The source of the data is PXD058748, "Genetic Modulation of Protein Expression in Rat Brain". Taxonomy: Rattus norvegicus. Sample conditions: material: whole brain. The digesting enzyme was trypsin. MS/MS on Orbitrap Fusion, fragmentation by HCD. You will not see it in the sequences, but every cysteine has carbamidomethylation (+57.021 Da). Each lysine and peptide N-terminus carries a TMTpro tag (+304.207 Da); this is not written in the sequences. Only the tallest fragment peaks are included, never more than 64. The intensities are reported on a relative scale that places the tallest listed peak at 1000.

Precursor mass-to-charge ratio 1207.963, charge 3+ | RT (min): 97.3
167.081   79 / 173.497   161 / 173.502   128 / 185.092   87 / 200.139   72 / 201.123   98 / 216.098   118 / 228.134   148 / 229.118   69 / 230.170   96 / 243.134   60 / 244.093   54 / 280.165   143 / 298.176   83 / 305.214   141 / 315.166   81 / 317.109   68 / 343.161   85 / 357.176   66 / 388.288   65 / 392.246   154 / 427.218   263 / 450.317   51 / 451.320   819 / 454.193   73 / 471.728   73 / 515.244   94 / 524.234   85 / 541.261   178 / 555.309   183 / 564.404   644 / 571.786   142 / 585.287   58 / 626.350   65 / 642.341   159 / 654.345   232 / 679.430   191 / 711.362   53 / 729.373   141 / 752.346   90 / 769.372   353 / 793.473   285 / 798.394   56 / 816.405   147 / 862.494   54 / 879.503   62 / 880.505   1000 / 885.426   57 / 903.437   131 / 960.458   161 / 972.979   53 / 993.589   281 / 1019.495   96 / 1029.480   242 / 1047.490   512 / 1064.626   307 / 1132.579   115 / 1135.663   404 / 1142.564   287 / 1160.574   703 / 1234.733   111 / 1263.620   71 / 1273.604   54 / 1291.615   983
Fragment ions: internal-PS-H2O at 167.081 | internal-PS at 185.092 | internal-NL-CO at 200.139 | internal-SL at 201.123 | internal-SQ at 216.098 | internal-NL at 228.134 | internal-LD at 229.118 | internal-LE at 243.134 | internal-EN at 244.093 | internal-PSL-H2O at 280.165 | internal-PSL at 298.176 | tag ion at 305.214 | internal-SQV at 315.166 | internal-SND at 317.109 | internal-NLD at 343.161 | internal-LEN at 357.176 | b(1) at 392.246 | internal-PSLE at 427.218 | y(1) at 451.320 | internal-PSLEN at 541.261 | b(2) at 555.309 | y(2) at 564.404 | b(3) at 642.341 | internal-PSLENL at 654.345 | y(3) at 679.430 | b(4)-H2O at 711.362 | b(4) at 729.373 | y(4) at 793.473 | b(5)-H2O at 798.394 | b(5) at 816.405 | y(5)-H2O at 862.494 | y(5) at 880.505 | b(6)-H2O at 885.426 | b(6) at 903.437 | b(7) at 960.458 | y(6) at 993.589 | a(8) at 1019.495 | b(8)-H2O at 1029.480 | b(8) at 1047.490 | y(7) at 1064.626 | a(9) at 1132.579 | y(8) at 1135.663 | b(9)-H2O at 1142.564 | b(9) at 1160.574 | y(9) at 1234.733 | a(10) at 1263.620 | b(10)-H2O at 1273.604 | b(10) at 1291.615
Proposed sequence: SYSSSSGSLMPSLENLDLSQVAAISNDLK - 0.99
Modifications: only the fixed ones; Matched intensity: 86%; Backbone bonds with an ion: 19 of 28; Organism: Rattus norvegicus; Measured neutral mass: 3620.867 Da